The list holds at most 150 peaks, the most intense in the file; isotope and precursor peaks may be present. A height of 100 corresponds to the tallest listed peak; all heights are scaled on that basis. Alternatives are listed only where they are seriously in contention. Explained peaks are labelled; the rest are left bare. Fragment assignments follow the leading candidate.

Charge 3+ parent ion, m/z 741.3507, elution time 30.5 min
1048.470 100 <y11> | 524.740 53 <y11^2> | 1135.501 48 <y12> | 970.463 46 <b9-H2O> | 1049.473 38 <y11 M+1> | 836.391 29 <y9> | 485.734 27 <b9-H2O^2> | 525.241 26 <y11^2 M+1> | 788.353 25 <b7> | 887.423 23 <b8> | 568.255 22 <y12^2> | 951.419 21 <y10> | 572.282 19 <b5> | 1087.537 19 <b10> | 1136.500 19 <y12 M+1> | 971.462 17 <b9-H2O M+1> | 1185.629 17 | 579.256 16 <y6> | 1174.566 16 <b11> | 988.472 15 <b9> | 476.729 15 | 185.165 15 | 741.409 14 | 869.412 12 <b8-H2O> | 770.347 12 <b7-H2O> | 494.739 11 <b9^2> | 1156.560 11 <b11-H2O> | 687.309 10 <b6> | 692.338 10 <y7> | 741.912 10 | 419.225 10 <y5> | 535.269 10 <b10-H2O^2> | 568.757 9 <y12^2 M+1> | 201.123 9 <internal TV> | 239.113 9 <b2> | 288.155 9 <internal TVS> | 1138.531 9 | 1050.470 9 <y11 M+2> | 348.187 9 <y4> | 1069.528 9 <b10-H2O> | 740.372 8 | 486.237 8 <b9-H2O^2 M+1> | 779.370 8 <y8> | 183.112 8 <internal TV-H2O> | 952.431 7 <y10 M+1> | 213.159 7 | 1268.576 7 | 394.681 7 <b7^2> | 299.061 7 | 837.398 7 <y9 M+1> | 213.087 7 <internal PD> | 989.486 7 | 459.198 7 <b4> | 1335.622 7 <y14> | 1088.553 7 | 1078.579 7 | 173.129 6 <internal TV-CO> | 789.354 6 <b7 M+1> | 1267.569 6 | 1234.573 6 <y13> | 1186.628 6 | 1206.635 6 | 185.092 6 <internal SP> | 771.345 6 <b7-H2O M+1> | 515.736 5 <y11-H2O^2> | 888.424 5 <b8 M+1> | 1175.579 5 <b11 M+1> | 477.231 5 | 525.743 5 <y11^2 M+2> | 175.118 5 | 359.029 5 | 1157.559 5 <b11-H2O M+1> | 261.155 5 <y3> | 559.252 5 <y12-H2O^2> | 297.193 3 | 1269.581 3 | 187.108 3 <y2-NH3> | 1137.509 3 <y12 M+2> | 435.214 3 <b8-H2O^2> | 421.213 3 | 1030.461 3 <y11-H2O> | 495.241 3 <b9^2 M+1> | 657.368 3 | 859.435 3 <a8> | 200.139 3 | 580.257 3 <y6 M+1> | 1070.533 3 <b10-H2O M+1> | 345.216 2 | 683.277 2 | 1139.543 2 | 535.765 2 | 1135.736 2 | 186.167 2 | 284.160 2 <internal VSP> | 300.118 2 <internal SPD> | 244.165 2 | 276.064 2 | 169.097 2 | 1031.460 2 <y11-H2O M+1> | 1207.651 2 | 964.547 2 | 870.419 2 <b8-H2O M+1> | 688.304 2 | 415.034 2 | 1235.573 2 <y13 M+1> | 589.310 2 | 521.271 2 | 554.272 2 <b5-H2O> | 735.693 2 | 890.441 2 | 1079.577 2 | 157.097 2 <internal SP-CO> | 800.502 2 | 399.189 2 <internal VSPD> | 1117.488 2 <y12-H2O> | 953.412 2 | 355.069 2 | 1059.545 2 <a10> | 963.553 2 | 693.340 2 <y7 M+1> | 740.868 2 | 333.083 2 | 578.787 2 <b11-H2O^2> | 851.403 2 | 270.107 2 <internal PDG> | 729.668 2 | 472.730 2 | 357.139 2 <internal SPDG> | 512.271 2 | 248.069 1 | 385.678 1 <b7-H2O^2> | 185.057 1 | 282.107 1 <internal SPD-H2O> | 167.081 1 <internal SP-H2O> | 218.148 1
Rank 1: HTGYLN(deam)TVTVSPDGSLC(cam)ASGGK
How sure: 99%
Modifications: deamidation on N6 and carbamidomethylation on C17 | Precursor error: -0.8 ppm | Intensity explained: 79% | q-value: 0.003 | From protein: Small ribosomal subunit protein RACK1 (NEZAVI_LOCUS9670, A0A9P0HEB6)

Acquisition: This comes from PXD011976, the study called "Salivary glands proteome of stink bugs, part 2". Origin (species): Nezara viridula. Experimental condition: material: salivary glands; sex and stage: mature female; extract: soluble protein extract, trypsin digest. Cleavage enzyme: trypsin. Recorded on Q Exactive Plus.